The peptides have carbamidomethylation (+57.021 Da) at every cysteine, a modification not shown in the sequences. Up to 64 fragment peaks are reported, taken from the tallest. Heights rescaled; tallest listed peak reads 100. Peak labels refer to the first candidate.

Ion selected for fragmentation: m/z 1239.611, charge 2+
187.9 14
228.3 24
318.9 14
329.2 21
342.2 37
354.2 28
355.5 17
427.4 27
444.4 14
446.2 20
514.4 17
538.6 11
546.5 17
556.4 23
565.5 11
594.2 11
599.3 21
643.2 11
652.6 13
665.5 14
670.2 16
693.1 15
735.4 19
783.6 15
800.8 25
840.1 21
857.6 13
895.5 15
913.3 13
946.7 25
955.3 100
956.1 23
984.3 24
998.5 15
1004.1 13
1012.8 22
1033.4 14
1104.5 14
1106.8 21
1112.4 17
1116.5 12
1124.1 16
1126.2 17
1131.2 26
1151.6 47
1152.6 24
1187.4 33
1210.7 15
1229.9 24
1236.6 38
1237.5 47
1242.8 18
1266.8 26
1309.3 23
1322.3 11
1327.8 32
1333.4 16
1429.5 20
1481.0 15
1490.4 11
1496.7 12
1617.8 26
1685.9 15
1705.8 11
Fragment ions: 446.2: y_4 | 1151.6: y_11 | 1266.8: y_12 +D | 1617.8: y_15 +HDV | 955.3: y_18^2+ +GAY | 342.2: b_3 +VEL | 998.5: b_9 | 1327.8: b_12 +DVD | 1685.9: b_16 | 599.3: a_6 | 1152.6: y_11 13C
Candidate sequences:
1) VELIDGAYHDVDSSALAFEIASR - 90%
Modifications: none; Calculated monoisotopic mass: 2477.2074 Da; Bond coverage: 8 of 22; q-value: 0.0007; Protein match: Elongation factor G (fusA, A9W4P8); Organism: Methylorubrum extorquens; Residues the ladder does not order: V1-L3, I4-D5, G6-Y8, D10-V11, S13-L16, A17-E19, I20-R23

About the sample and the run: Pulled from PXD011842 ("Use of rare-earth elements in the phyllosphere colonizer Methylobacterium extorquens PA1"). Sample: Methylorubrum extorquens PA1. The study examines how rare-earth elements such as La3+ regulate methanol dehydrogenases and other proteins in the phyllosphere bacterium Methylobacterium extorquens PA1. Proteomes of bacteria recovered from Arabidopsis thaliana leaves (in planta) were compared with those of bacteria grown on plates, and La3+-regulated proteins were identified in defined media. Recorded for this sample: strain: PA1; material: bacterial cells. Digestion was done with trypsin. Acquisition details: instrument Orbitrap Fusion, fragmentation HCD. The fragment scans are low resolution (about ±0.5 m/z).